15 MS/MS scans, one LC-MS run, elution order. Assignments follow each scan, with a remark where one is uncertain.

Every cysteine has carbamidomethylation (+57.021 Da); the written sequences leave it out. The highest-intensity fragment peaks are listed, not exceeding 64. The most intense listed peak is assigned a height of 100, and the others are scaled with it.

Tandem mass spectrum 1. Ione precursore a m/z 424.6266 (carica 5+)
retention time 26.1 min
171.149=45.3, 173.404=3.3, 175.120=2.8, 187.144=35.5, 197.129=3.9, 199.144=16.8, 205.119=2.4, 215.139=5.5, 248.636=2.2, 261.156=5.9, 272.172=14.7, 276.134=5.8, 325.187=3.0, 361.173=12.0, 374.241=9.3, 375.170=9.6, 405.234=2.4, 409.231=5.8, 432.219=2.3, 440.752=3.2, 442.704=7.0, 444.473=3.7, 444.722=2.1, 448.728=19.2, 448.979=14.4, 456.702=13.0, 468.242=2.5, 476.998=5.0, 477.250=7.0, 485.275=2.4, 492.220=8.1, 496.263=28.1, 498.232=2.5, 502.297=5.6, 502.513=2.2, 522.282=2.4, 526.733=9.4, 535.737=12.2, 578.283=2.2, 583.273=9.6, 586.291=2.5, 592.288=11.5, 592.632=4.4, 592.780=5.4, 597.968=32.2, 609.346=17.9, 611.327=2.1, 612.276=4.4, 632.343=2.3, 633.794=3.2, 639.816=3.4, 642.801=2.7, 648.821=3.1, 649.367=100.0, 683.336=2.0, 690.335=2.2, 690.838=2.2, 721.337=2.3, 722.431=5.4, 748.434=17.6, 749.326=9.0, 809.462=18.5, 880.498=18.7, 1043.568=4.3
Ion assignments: 175.120 y1, 272.172 y2, 409.231 y3, 205.119 y3^2, 496.263 y4, 248.636 y4^2, 609.346 y5, 722.431 y6, 809.462 y7, 405.234 y7^2, 880.498 y8, 440.752 y8^2, 1043.568 y9, 522.282 y9^2, 597.968 y15^3, 215.139 b2, 197.129 b2-H2O, 690.335 b12-H2O^2, 690.838 b12-NH3^2, 187.144 a2, 498.232 PERD internal, 612.276 PERDN internal
First choice: LTLPERDNHYASLISHPR (prob. 0.99)
Modifications: none
Theoretical neutral mass: 2118.0970 Da
Error: -0.2 ppm
Cleavages seen: 11 of 17
Measured neutral mass: 2118.097 Da

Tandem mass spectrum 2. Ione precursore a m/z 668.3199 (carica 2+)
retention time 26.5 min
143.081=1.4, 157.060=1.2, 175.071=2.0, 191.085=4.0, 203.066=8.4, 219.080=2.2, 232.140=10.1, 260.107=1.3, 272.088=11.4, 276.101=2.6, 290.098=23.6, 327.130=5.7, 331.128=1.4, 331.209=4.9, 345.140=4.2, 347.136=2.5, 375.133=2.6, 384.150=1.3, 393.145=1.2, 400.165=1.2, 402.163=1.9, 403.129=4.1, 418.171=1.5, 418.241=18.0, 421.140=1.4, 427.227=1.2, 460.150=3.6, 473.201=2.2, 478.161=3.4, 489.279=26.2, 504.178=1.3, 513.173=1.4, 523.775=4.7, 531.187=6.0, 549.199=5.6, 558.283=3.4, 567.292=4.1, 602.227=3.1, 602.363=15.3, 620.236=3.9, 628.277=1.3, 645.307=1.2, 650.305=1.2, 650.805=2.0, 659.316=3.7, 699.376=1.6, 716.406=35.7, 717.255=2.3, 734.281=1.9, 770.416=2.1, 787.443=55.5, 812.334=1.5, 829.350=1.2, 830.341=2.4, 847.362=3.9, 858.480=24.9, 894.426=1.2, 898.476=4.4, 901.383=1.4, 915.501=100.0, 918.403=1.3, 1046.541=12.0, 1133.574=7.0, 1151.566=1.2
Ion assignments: 232.140 y2, 331.209 y3, 418.241 y4, 489.279 y5, 602.363 y6, 716.406 y7, 787.443 y8, 858.480 y9, 915.501 y10, 1046.541 y11, 523.775 y11^2, 1133.574 y12, 567.292 y12^2, 203.066 b2, 290.098 b3, 421.140 b4, 478.161 b5, 549.199 b6, 620.236 b7, 734.281 b8, 847.362 b9, 918.403 b10, 699.376 y7-NH3, 770.416 y8-NH3, 898.476 y10-NH3, 558.283 y12-H2O^2, 272.088 b3-H2O, 403.129 b4-H2O, 460.150 b5-H2O, 531.187 b6-H2O, 602.227 b7-H2O, 717.255 b8-NH3, 829.350 b9-H2O, 830.341 b9-NH3, 175.071 a2, 393.145 a4, 659.316 precursor-H2O^2, 143.081 AA internal, 191.085 SM-CO internal, 219.080 SM internal, 260.107 MGA internal, 276.101 SMG internal, 347.136 SMGA internal
First choice: SDSMGAANLASVGR (prob. 0.99)
Modifications: none
Theoretical neutral mass: 1334.6249 Da
Error: +0.3 ppm
Cleavages seen: 11 of 13
Measured neutral mass: 1334.625 Da

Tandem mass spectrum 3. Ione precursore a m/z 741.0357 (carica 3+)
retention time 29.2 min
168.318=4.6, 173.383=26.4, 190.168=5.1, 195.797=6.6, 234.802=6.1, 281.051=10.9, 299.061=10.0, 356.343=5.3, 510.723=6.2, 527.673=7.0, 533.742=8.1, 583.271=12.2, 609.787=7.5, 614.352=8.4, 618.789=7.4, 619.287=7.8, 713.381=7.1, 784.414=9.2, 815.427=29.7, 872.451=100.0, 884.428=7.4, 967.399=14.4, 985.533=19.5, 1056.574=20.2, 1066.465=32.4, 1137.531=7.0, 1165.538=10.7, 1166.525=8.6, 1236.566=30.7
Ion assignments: 614.352 y6, 815.427 y9, 872.451 y10, 985.533 y11, 1056.574 y12, 967.399 b8, 1066.465 b9, 533.742 b9^2, 1165.538 b10, 583.271 b10^2, 1236.566 b11, 618.789 b11^2, 609.787 b11-H2O^2, 619.287 b11^2 iso1
First choice: FRETACDSVVAIGGGSPIDAAK (prob. 0.90)
Modifications: only the fixed ones
Theoretical neutral mass: 2220.0845 Da
Error: +0.4 ppm
Cleavages seen: 7 of 21
Measured neutral mass: 2220.085 Da

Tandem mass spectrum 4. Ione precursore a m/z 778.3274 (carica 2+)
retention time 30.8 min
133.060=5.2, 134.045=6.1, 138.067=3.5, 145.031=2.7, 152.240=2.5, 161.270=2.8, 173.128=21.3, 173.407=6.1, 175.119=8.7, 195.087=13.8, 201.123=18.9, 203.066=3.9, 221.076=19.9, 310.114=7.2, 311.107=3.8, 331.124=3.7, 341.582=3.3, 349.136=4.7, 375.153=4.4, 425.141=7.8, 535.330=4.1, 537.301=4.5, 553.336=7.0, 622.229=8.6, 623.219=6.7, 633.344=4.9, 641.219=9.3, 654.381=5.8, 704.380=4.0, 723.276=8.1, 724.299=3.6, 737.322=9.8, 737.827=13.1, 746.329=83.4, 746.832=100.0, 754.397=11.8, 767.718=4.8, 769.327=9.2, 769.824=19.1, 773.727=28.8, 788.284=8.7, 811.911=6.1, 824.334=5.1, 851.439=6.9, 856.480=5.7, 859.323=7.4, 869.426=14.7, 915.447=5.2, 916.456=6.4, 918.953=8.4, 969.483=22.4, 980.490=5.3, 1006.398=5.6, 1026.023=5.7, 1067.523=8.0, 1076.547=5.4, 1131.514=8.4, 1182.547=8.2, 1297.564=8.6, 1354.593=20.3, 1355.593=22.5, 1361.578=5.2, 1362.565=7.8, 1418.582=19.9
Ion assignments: 175.119 y1, 915.447 y7, 1131.514 y9, 1361.578 y11, 1418.582 y12, 195.087 b2, 310.114 b3, 425.141 b4, 641.219 b6, 788.284 b7, 859.323 b8, 1006.398 b9, 851.439 y7-CH4SO, 980.490 y8-CH4SO, 1182.547 y10-CH4SO, 1297.564 y11-CH4SO, 1354.593 y12-CH4SO, 746.329 precursor-CH4SO^2, 769.327 precursor-H2O^2, 769.824 precursor-NH3^2, 746.832 precursor-CH4SO^2 iso1, 1355.593 y12-CH4SO iso1
First choice: HGDDSEFAFM[Oxidation]LDR (prob. 0.99)
Modifications: oxidation on M10
Theoretical neutral mass: 1554.6409 Da
Error: -0.4 ppm
Cleavages seen: 9 of 12
Measured neutral mass: 1554.640 Da

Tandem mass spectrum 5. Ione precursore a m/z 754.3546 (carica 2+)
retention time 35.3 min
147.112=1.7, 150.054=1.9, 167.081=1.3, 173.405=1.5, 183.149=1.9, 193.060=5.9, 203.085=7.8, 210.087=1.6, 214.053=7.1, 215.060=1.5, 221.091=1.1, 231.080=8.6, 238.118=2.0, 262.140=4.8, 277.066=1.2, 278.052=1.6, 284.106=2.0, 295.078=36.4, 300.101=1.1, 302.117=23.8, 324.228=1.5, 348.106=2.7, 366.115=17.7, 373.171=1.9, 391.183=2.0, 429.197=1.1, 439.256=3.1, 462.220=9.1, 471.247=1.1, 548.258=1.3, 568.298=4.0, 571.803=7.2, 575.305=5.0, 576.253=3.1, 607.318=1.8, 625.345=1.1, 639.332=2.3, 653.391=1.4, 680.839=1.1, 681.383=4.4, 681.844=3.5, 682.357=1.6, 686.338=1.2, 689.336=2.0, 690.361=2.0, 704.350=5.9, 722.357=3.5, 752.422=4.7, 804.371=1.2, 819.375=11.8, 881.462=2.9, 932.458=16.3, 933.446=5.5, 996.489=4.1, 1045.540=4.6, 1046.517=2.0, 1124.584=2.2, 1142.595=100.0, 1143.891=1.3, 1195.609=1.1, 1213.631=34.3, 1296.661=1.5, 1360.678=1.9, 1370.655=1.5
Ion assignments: 147.112 y1, 262.140 y2, 391.183 y3, 462.220 y4, 575.305 y5, 704.350 y6, 819.375 y7, 932.458 y8, 1045.540 y9, 1142.595 y10, 571.803 y10^2, 1213.631 y11, 607.318 y11^2, 1360.678 y12, 680.839 y12^2, 295.078 b2, 366.115 b3, 576.253 b5, 689.336 b6, 804.371 b7, 373.171 y3-H2O, 686.338 y6-H2O, 1124.584 y10-H2O, 231.080 b2-CH4SO, 277.066 b2-H2O, 302.117 b3-CH4SO, 348.106 b3-H2O, 548.258 a5, 722.357 precursor-CH4SO^2, 324.228 PIL internal, 429.197 DEIA internal, 439.256 PILD internal, 471.247 ILDE internal, 568.298 PILDE internal, 681.383 PILDEI internal
First choice: M[Oxidation]M[Oxidation]APILDEIAEDK (prob. 0.99)
Modifications: oxidation on M1 and oxidation on M2
Theoretical neutral mass: 1506.6946 Da
Error: +0.0 ppm
Cleavages seen: 12 of 12
Measured neutral mass: 1506.695 Da

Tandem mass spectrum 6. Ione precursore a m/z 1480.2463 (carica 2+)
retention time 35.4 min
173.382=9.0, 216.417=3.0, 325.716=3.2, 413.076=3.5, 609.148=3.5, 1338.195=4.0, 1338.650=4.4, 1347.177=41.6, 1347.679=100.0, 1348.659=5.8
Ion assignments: 1347.679 y13
First choice: GGVIM[Oxidation]DVVNAEQAKIAEDAGAVAVM[Oxidation]ALER (prob. 0.60); something else (prob. 0.40)
Measured neutral mass: 2958.478 Da

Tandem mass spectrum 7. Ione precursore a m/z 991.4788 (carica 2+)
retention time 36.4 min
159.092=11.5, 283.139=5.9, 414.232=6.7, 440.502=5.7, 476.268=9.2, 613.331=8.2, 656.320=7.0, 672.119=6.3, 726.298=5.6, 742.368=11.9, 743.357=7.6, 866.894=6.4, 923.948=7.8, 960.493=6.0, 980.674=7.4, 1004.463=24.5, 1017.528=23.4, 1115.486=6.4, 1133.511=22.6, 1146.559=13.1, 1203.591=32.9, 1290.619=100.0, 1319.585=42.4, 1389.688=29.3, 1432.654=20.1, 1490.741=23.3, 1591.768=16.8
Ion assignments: 960.493 y8, 1017.528 y9, 1146.559 y10, 1203.591 y11, 1290.619 y12, 1389.688 y13, 1490.741 y14, 1591.768 y15, 1004.463 b10-H2O, 159.092 imm W
First choice: FGWTTVSGEGSEEEVVLR (prob. 0.90)
Modifications: none
Theoretical neutral mass: 1980.9429 Da
Error: +0.1 ppm
Cleavages seen: 8 of 17
Measured neutral mass: 1980.943 Da
Another precursor seems to contribute: SYGNELWEFDEHGLMR, charge 2, m/z 991.94; its peaks: 476.268 y4, 742.368 y6, 1133.511 y9, 1319.585 y10

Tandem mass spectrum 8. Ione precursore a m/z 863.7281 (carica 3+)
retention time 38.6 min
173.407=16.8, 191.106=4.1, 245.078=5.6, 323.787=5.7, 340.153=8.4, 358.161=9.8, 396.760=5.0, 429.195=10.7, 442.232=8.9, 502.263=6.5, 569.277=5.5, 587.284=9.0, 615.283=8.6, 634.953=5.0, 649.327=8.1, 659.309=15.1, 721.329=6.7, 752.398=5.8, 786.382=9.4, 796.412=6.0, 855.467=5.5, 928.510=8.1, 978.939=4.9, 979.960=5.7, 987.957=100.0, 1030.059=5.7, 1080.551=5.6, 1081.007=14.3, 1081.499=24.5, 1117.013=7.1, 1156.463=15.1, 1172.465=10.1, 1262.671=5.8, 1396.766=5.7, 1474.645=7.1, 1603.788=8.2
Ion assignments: 502.263 y4, 649.327 y5, 786.382 y6, 1262.671 y10, 1603.788 y13, 987.957 y16^2, 1081.007 y17^2, 245.078 b2, 358.161 b3, 429.195 b4, 615.283 b5, 978.939 y16-H2O^2, 340.153 b3-H2O, 587.284 a5
First choice: EDIAWPCNPEDTYIVHFPETR (prob. 0.90)
Modifications: only the fixed ones
Theoretical neutral mass: 2588.1642 Da
Error: -0.7 ppm
Cleavages seen: 9 of 20
Measured neutral mass: 2588.162 Da

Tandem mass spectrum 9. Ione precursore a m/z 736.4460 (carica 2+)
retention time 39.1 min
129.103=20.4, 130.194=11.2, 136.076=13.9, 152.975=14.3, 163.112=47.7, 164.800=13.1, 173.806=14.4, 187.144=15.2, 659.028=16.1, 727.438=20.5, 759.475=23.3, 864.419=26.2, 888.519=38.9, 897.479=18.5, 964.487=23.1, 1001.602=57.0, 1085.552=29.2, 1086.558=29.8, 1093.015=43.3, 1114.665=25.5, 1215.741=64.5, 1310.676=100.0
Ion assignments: 759.475 y7, 888.519 y8, 1001.602 y9, 1215.741 y11, 727.438 precursor-H2O^2
First choice: KQTIIESLTAIVR (prob. 0.90)
Modifications: none
Theoretical neutral mass: 1470.8770 Da
Error: +0.3 ppm
Cleavages seen: 4 of 12
Measured neutral mass: 1470.877 Da

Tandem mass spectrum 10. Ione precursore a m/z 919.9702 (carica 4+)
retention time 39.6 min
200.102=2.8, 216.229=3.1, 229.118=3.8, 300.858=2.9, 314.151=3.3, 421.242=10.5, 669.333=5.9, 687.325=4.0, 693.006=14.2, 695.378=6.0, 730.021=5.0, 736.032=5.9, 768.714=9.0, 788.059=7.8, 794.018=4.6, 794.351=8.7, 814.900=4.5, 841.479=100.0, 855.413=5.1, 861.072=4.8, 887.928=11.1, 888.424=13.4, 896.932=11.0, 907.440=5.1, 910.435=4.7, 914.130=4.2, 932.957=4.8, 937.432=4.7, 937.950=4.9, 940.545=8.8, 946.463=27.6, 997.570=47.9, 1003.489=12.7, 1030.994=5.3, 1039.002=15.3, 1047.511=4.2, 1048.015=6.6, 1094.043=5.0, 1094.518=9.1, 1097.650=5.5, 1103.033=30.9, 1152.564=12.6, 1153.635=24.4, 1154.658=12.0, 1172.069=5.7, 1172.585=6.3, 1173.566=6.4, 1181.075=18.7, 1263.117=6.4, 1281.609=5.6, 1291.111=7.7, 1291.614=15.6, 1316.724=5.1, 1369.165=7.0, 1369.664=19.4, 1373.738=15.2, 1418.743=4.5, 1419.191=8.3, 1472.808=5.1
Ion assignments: 841.479 y9, 421.242 y9^2, 940.545 y10, 997.570 y11, 1316.724 y14, 1373.738 y15, 1472.808 y16, 229.118 b2, 896.932 b16^2, 946.463 b17^2, 1003.489 b18^2, 669.333 b18^3, 1039.002 b19^2, 693.006 b19^3, 1103.033 b20^2, 1152.564 b21^2, 768.714 b21^3, 1181.075 b22^2, 1291.111 b24^2, 861.072 b24^3, 1369.165 b26^2, 887.928 b16-H2O^2, 888.424 b16-NH3^2, 937.950 b17-NH3^2, 1094.518 b20-NH3^2, 1172.069 b22-H2O^2, 200.102 AQ internal, 1291.614 b24^2 iso1, 1369.664 b26^2 iso1
First choice: EVYPMAHPHPVNSVSFVNAQVGYGVGVPGDAGALLK (prob. 0.90)
Modifications: none
Theoretical neutral mass: 3675.8508 Da
Error: +0.2 ppm
Cleavages seen: 12 of 35
Measured neutral mass: 3675.852 Da

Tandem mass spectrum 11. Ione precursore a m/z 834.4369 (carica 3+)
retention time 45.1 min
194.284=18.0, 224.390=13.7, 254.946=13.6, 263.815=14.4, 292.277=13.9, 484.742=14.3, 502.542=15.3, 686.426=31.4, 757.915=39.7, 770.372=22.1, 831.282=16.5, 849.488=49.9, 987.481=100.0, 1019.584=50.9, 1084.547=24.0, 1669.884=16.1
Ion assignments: 686.426 y6, 849.488 y7, 1019.584 y9, 757.915 y14^2, 987.481 b10, 1084.547 b11
First choice: YPIAIGADADPPETAGLYLLEGVR (prob. 0.60); something else (prob. 0.40)
Measured neutral mass: 2500.289 Da

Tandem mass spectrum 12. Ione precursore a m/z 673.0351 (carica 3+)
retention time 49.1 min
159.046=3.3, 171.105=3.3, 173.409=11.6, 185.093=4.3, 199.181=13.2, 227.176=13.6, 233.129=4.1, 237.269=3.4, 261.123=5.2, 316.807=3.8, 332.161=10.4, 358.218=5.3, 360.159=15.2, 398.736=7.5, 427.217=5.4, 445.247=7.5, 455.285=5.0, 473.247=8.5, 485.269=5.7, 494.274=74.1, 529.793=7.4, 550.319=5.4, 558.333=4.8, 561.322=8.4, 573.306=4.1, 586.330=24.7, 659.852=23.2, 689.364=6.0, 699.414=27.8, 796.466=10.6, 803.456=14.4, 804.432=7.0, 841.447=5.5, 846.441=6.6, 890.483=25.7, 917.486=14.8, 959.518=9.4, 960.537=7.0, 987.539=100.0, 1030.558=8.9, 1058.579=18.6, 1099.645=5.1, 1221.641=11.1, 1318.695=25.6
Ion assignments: 561.322 y5, 803.456 y7, 890.483 y8, 987.539 y9, 494.274 y9^2, 1058.579 y10, 529.793 y10^2, 1221.641 y11, 1318.695 y12, 659.852 y12^2, 227.176 b2, 358.218 b3, 586.330 b5, 699.414 b6, 796.466 b7, 1030.558 b9, 485.269 y9-H2O^2, 199.181 a2, 558.333 a5, 185.093 PS internal, 233.129 PY-CO internal, 261.123 PY internal, 332.161 PYA internal, 360.159 MLD internal, 445.247 IPYA internal, 473.247 LMLD internal
First choice: ILMLDIPYAPSELIEATK (prob. 0.99)
Modifications: none
Theoretical neutral mass: 2016.0853 Da
Error: -0.9 ppm
Cleavages seen: 10 of 17
Measured neutral mass: 2016.083 Da

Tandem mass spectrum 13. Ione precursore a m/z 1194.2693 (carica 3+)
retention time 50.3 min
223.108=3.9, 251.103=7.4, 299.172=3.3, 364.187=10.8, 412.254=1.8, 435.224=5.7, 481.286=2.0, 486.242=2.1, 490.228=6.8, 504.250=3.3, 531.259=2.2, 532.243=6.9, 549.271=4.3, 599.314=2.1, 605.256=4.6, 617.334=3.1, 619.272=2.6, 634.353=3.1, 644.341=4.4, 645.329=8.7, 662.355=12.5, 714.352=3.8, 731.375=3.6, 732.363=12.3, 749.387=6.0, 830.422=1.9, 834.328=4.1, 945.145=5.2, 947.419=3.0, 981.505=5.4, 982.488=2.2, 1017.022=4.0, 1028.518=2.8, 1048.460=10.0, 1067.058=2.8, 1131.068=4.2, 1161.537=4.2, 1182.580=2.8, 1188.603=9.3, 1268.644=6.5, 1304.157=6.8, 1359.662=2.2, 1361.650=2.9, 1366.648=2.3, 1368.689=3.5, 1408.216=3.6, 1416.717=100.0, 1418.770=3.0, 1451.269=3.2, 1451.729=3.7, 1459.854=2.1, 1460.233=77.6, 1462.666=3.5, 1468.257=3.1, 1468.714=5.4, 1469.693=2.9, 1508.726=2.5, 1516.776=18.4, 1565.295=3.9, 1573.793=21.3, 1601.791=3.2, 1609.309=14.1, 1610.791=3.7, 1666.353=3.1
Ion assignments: 490.228 y4, 605.256 y5, 834.328 y7, 947.419 y8, 1048.460 y9, 1161.537 y10, 1361.650 y12, 981.505 y17^2, 1017.022 y18^2, 1131.068 y20^2, 1268.644 y22^2, 1304.157 y23^2, 1416.717 y25^2, 1460.233 y26^2, 1516.776 y27^2, 1573.793 y28^2, 1609.309 y29^2, 251.103 b2, 364.187 b3, 435.224 b4, 549.271 b5, 662.355 b6, 749.387 b7, 1359.662 y24-NH3^2, 1408.216 y25-NH3^2, 1451.729 y26-NH3^2, 1565.295 y28-NH3^2, 531.259 b5-H2O, 532.243 b5-NH3, 644.341 b6-H2O, 645.329 b6-NH3, 731.375 b7-H2O, 732.363 b7-NH3, 1028.518 b10-NH3, 1601.791 b15-H2O, 223.108 a2, 1188.603 precursor-NH3^3, 299.172 LAN internal, 412.254 LANL internal, 504.250 FQEV internal
First choice: SYLANLSPQAFQEVARPFVTSLITLNDDGEER (prob. 0.99)
Modifications: none
Theoretical neutral mass: 3579.7845 Da
Error: +0.4 ppm
Cleavages seen: 18 of 31
Measured neutral mass: 3579.786 Da

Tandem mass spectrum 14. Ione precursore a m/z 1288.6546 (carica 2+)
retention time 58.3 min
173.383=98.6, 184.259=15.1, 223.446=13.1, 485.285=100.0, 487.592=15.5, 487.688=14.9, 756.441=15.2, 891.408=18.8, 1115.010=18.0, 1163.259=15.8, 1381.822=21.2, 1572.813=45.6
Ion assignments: 485.285 y4, 756.441 y7, 1572.813 y14, 891.408 b8
First choice: YGVVDEEVIAEVLAM[Oxidation]WTGIPVNR (prob. 0.60); something else (prob. 0.40)
Measured neutral mass: 2575.295 Da

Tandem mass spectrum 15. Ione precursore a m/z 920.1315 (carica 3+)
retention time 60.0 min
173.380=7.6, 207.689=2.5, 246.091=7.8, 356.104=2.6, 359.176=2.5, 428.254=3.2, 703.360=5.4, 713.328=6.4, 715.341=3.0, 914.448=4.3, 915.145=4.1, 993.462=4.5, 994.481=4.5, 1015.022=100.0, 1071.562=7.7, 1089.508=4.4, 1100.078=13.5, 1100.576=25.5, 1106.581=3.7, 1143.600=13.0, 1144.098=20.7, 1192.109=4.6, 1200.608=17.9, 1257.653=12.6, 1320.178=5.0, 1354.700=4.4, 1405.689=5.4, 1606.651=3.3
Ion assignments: 1015.022 y17^2, 1071.562 y18^2, 1100.078 y19^2, 1143.600 y20^2, 1200.608 y21^2, 246.091 b2, 359.176 b3, 1192.109 y21-NH3^2, 713.328 b7-NH3, 914.448 precursor-NH3^3, 1100.576 y19^2 iso1, 1144.098 y20^2 iso1
First choice: MNLNSGIPLNELSSEIRPQDDLFR (prob. 0.90)
Modifications: none
Theoretical neutral mass: 2757.3756 Da
Error: -1.1 ppm
Cleavages seen: 6 of 23
Measured neutral mass: 2757.373 Da

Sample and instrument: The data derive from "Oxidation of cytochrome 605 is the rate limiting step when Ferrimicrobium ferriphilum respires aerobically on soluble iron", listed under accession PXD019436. The sample was prepared from Ferrimicrobium acidiphilum DSM 19497. Digestion was done with trypsin. Instrument: Orbitrap Fusion; fragmentation: HCD.